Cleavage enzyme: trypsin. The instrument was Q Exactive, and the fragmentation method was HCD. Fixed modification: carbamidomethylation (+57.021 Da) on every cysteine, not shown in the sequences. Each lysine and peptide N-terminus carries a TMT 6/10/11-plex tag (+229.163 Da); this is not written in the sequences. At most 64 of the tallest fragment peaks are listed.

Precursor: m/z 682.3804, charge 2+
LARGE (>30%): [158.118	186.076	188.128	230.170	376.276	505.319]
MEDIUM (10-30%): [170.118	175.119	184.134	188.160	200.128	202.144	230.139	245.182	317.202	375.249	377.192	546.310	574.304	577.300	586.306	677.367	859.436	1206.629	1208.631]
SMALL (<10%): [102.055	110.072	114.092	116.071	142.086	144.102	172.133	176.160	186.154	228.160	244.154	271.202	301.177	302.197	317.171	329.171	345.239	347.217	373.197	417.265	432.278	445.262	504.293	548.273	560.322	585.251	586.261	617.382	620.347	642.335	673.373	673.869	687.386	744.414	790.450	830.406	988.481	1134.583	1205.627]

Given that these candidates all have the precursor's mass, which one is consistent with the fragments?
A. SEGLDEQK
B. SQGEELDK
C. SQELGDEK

C fits best.

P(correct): 99%
Assigned peaks: 102.06 [immonium E], 230.17 [whole tag], 317.20 [b1], 376.28 [y1], 417.27 [a2], 445.26 [b2], 505.32 [y2], 546.31 [a3], 574.30 [b3], 620.35 [y3], 673.37 [parent-H2O++], 673.87 [parent-NH3++], 677.37 [y4], 687.39 [b4], 744.41 [b5], 790.45 [y5], 859.44 [b6], 988.48 [b7]